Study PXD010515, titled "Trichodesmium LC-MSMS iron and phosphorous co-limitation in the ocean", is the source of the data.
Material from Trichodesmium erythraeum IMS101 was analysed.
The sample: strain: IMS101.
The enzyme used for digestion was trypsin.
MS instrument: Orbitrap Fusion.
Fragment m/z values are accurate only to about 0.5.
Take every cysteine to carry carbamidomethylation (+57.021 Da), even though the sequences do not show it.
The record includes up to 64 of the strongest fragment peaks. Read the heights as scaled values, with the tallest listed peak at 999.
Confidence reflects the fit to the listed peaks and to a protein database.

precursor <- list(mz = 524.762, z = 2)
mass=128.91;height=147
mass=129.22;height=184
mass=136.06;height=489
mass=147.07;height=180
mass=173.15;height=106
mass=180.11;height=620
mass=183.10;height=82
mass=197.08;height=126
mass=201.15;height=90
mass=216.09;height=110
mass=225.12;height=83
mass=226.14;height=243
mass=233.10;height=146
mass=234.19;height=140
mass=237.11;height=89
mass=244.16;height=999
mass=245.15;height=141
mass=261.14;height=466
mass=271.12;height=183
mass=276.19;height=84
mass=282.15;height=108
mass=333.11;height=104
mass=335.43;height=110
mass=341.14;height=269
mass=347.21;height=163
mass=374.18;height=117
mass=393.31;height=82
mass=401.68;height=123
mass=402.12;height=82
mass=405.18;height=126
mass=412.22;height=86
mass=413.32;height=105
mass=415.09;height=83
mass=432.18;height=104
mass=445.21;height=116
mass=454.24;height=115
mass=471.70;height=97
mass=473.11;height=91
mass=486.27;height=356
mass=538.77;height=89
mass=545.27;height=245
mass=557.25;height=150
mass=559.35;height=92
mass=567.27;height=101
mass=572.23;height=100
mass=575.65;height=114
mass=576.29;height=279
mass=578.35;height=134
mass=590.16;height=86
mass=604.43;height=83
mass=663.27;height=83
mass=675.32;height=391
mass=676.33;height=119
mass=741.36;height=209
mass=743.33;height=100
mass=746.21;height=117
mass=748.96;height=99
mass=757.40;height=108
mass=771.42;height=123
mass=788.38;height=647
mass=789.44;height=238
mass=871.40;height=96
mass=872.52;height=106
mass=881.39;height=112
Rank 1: IM[Oxidation]IVGCDPK
Match probability: 99%
PTMs: oxidation on M2; Molecular formula: C44H77N11O14S2; Share of listed intensity explained: 38%; Cleavages seen: 5 of 8; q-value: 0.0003; Protein's organism: Trichodesmium erythraeum
Annotation:
mass=128.91;height=147 (?)
mass=129.22;height=184 (?)
mass=136.06;height=489 (?)
mass=147.07;height=180 (y1)
mass=173.15;height=106 (?)
mass=180.11;height=620 (?)
mass=183.10;height=82 (?)
mass=197.08;height=126 (?)
mass=201.15;height=90 (?)
mass=216.09;height=110 (?)
mass=225.12;height=83 (?)
mass=226.14;height=243 (y2-H2O)
mass=233.10;height=146 (a2)
mass=234.19;height=140 (?)
mass=237.11;height=89 (?)
mass=244.16;height=999 (y2)
mass=245.15;height=141 (?)
mass=261.14;height=466 (b2)
mass=271.12;height=183 (?)
mass=276.19;height=84 (?)
mass=282.15;height=108 (?)
mass=333.11;height=104 (?)
mass=335.43;height=110 (?)
mass=341.14;height=269 (y3-H2O)
mass=347.21;height=163 (?)
mass=374.18;height=117 (b3)
mass=393.31;height=82 (?)
mass=401.68;height=123 (?)
mass=402.12;height=82 (?)
mass=405.18;height=126 (?)
mass=412.22;height=86 (?)
mass=413.32;height=105 (?)
mass=415.09;height=83 (?)
mass=432.18;height=104 (?)
mass=445.21;height=116 (?)
mass=454.24;height=115 (?)
mass=471.70;height=97 (?)
mass=473.11;height=91 (?)
mass=486.27;height=356 (?)
mass=538.77;height=89 (?)
mass=545.27;height=245 (?)
mass=557.25;height=150 (?)
mass=559.35;height=92 (?)
mass=567.27;height=101 (?)
mass=572.23;height=100 (?)
mass=575.65;height=114 (?)
mass=576.29;height=279 (y5)
mass=578.35;height=134 (?)
mass=590.16;height=86 (?)
mass=604.43;height=83 (?)
mass=663.27;height=83 (?)
mass=675.32;height=391 (y6)
mass=676.33;height=119 (y6 M+1)
mass=741.36;height=209 (?)
mass=743.33;height=100 (?)
mass=746.21;height=117 (?)
mass=748.96;height=99 (?)
mass=757.40;height=108 (?)
mass=771.42;height=123 (y7-NH3)
mass=788.38;height=647 (y7)
mass=789.44;height=238 (y7 M+1)
mass=871.40;height=96 (?)
mass=872.52;height=106 (?)
mass=881.39;height=112 (?)